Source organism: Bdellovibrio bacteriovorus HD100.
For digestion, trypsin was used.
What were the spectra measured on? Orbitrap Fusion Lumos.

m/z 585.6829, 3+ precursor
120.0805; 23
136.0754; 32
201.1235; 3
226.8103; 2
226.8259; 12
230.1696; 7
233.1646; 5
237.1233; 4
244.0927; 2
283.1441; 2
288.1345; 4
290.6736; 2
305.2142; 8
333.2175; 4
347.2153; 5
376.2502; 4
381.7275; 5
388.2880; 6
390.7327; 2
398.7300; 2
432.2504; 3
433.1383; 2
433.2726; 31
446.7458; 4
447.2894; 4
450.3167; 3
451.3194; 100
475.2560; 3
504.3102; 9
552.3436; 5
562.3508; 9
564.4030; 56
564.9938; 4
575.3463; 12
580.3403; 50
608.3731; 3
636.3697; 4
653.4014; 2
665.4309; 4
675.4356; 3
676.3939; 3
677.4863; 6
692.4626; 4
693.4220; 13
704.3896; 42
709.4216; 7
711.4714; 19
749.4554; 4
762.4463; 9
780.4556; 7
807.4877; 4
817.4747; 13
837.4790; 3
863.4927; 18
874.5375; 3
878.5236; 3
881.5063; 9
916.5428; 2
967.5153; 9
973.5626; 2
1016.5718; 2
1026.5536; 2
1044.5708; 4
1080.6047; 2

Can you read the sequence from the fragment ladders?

In neutral form, the 3+ precursor at m/z 585.6829 has a mass of 1754.027 Da.

In the y series, reading runs from the C-terminus and begins at water plus a proton (19.018):
y1 451.3194: +432.3016 = K(+304.21)
y2 564.4030: +113.0836 = L/I
y3 711.4714: +147.0684 = F
y4 874.5375: +163.0661 = Y
Remaining mass between the last y ion and MH+: 880.50 = residues not identified by this step

b series, reading in from the N-terminus, initial value a proton (1.007):
b1 433.2726: +432.2653 = Q with the terminal +304.21
b2 580.3403: +147.0677 = F
b3 693.4220: +113.0817 = L/I
b4 780.4556: +87.0336 = S
b5 881.5063: +101.0507 = T
b6 1044.5708: +163.0645 = Y
Subtract the last b ion from the whole peptide (MH+, less water): 692.45 = residues not identified by this step

The spectrum is assigned to [TMTpro]-QFISTYFLK[TMTpro], calculated mass 1754.026 Da. The masses do not tell L from I, so that choice is not read from the ladders.

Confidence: 0.99
Labelled peaks:
F immonium: 120.0805
Y immonium: 136.0754
int IS: 201.1235
whole tag: 305.2142
b1: 433.2726
y1: 451.3194
a2: 552.3436
y2: 564.4030
b2: 580.3403
a3: 665.4309
b3-NH3: 676.3939
b3: 693.4220
y3: 711.4714
b4-H2O: 762.4463
b4: 780.4556
b5-H2O: 863.4927
y4: 874.5375
b5: 881.5063
a6: 1016.5718
b6-H2O: 1026.5536
b6: 1044.5708
Likely also present: [TMTpro]-AAGAELVGMEDLADQIK[TMTpro]/4 at m/z 585.57, with b2 447.2894, b3 504.3102, b4 575.3463, y3 692.4626, b5 704.3896, y4 807.4877, b6 817.4747, y5 878.5236, b7 916.5428, b8 973.5626